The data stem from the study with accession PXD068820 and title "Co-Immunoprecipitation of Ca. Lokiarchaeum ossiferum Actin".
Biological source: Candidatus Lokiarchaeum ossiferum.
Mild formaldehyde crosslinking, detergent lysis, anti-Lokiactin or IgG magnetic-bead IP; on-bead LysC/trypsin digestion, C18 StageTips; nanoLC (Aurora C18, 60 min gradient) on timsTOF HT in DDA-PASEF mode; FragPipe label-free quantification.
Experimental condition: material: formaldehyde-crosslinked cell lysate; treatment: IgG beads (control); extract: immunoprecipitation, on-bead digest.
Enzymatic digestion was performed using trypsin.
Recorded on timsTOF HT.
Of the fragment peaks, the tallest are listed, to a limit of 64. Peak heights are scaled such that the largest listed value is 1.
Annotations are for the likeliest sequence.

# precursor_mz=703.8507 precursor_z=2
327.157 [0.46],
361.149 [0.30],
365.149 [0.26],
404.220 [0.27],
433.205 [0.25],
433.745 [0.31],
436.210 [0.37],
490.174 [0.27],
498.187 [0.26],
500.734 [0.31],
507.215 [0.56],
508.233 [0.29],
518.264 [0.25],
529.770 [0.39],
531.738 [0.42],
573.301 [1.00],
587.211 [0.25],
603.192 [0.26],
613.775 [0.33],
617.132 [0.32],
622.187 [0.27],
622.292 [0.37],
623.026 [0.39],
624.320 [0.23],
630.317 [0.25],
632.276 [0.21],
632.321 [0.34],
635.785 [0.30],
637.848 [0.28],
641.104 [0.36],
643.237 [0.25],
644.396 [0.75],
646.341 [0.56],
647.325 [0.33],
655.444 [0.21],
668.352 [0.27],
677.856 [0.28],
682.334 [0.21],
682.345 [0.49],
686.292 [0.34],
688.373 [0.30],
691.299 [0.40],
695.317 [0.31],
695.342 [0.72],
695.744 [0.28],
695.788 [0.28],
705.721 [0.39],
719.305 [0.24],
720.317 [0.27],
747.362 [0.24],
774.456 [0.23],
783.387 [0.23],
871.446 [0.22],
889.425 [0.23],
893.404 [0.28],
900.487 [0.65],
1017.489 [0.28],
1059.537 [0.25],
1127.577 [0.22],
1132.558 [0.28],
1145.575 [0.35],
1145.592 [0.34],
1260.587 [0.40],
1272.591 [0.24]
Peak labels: {"647.325": "y5", "900.487": "y7 +PR", "529.770": "y9(2+) +GT", "1145.575": "y10 +S", "573.301": "y10(2+)", "630.317": "y11(2+) +N", "507.215": "b5", "889.425": "b8 +PRE", "1260.587": "b11 +EIE", "1127.577": "y10-H2O", "436.210": "b8-H2O(2+)", "500.734": "b9-H2O(2+)", "622.292": "b11-NH3(2+)", "695.342": "prec-NH3(2+)"}
Hits:
* FNSGTPREEIEK, probability 0.98
Mods: none
Calculated monoisotopic mass: 1405.6838 Da
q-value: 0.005
Source protein: Uncharacterized protein (NEF87_002620, A0ABY6HS47)
Position in protein: 40-51
Taxon: Candidatus Lokiarchaeum
Observed mass: 1405.687 Da
Order not fixed by the main ion series: G4-T5, P6-R7, E9-E11